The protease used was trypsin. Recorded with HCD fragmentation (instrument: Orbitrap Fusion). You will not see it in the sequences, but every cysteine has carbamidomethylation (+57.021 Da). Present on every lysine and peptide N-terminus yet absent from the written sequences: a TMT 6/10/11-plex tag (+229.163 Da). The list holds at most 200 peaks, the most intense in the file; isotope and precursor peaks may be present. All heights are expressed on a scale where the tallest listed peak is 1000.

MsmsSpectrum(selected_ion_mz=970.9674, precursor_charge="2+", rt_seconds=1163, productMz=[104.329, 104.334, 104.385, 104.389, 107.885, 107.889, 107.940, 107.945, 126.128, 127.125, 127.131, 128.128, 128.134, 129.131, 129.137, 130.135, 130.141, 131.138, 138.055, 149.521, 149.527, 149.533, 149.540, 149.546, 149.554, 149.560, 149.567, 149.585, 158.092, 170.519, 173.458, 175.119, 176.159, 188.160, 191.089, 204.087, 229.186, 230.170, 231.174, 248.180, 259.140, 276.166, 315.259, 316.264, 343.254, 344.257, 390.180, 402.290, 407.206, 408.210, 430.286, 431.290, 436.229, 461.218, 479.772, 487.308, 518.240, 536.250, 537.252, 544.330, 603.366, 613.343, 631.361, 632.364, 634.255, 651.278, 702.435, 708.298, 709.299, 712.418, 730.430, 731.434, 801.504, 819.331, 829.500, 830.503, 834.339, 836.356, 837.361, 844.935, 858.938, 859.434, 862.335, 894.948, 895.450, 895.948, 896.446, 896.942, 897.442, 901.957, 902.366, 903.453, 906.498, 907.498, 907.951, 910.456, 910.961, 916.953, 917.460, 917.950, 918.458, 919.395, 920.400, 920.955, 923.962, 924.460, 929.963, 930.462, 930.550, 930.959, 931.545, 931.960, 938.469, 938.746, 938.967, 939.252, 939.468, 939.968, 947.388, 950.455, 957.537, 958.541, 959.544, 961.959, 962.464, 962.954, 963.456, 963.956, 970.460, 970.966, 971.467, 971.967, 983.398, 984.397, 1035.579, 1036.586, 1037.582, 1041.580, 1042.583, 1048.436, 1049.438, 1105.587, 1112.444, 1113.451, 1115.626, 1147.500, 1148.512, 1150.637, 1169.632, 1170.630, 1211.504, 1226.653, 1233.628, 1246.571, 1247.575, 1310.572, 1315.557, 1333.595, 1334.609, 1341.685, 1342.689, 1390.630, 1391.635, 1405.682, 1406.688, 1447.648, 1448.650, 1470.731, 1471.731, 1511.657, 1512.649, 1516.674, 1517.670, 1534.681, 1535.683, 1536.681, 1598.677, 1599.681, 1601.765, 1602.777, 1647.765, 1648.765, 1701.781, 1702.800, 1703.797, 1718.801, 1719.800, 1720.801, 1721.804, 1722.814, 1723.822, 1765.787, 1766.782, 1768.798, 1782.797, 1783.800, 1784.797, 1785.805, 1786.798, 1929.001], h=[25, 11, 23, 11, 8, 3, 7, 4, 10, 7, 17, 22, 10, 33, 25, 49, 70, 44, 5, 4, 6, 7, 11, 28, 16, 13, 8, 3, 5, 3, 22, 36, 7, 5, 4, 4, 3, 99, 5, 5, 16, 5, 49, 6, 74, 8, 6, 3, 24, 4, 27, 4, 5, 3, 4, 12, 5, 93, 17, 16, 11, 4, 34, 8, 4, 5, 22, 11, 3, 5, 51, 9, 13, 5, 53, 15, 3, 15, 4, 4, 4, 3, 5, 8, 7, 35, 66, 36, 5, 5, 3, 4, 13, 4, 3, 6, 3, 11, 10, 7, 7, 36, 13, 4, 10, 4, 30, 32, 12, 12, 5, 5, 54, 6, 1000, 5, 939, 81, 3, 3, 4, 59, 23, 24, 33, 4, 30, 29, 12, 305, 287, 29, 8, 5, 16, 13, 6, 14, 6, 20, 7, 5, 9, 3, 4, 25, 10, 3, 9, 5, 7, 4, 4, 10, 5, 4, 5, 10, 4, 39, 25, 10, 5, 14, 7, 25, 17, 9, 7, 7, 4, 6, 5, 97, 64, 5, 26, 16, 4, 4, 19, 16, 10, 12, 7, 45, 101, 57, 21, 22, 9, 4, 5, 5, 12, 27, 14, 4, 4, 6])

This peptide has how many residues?
Residues: 16.

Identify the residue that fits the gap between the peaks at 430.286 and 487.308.
The gap equals 57.022 and corresponds to glycine (G), which has a residue mass of 57.021.

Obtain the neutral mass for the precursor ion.
1939.920 Da, obtained as 2 × (m/z − 1.00728).

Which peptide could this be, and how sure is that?
  ISGGSVVEM(ox)QGDEMTR (99%)

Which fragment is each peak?
175.119 (y1), 276.166 (y2), 407.206 (y3), 536.250 (y4), 651.278 (y5), 708.298 (y6), 836.356 (y7), 983.398 (y8), 1112.444 (y9), 1211.504 (y10), 1310.572 (y11), 1511.657 (y14), 1598.677 (y15), 343.254 (b1), 430.286 (b2), 487.308 (b3), 544.330 (b4), 631.361 (b5), 730.430 (b6), 829.500 (b7), 958.541 (b8), 1233.628 (b10), 1405.682 (b12), 158.092 (y1-NH3), 259.140 (y2-NH3), 390.180 (y3-NH3), 518.240 (y4-H2O), 634.255 (y5-NH3), 819.331 (y7-NH3), 919.395 (y8-CH4SO), 1048.436 (y9-CH4SO), 1147.500 (y10-CH4SO), 1246.571 (y11-CH4SO), 1390.630 (y13-CH4SO), 1447.648 (y14-CH4SO), 1534.681 (y15-CH4SO), 712.418 (b6-H2O), 1041.580 (b9-CH4SO), 1169.632 (b10-CH4SO), 1226.653 (b11-CH4SO), 1341.685 (b12-CH4SO), 1470.731 (b13-CH4SO), 1601.765 (b14-CH4SO), 1647.765 (b14-H2O), 315.259 (a1), 402.290 (a2), 603.366 (a5), 702.435 (a6), 801.504 (a7), 930.550 (a8), 938.967 (parent-CH4SO^2+), 961.959 (parent-H2O^2+), 970.966 (parent^2+), 230.170 (tag ion), 126.128 (tag reporter), 127.125 (tag reporter), 127.131 (tag reporter), 128.128 (tag reporter), 128.134 (tag reporter), 129.131 (tag reporter), 129.137 (tag reporter), 130.135 (tag reporter), 130.141 (tag reporter), 131.138 (tag reporter), 231.174 (tag ion isotope), 316.264 (a1 isotope), 344.257 (b1 isotope), 408.210 (y3 isotope), 431.290 (b2 isotope), 537.252 (y4 isotope), 632.364 (b5 isotope), 709.299 (y6 isotope), 731.434 (b6 isotope), 830.503 (b7 isotope), 837.361 (y7 isotope), 920.400 (y8-CH4SO isotope), 931.545 (a8 isotope), 939.468 (parent-CH4SO^2+ isotope), 939.968 (parent-CH4SO^2+ 2nd isotope), 959.544 (b8 isotope), 962.464 (parent-H2O^2+ isotope), 971.467 (parent^2+ isotope), 971.967 (parent^2+ 2nd isotope), 984.397 (y8 isotope), 1042.583 (b9-CH4SO isotope), 1049.438 (y9-CH4SO isotope), 1113.451 (y9 isotope), 1148.512 (y10-CH4SO isotope), 1170.630 (b10-CH4SO isotope), 1247.575 (y11-CH4SO isotope), 1342.689 (b12-CH4SO isotope), 1391.635 (y13-CH4SO isotope), 1406.688 (b12 isotope), 1448.650 (y14-CH4SO isotope), 1471.731 (b13-CH4SO isotope), 1512.649 (y14 isotope), 1535.683 (y15-CH4SO isotope), 1536.681 (y15-CH4SO 2nd isotope), 1599.681 (y15 isotope), 1602.777 (b14-CH4SO isotope), 1648.765 (b14-H2O isotope)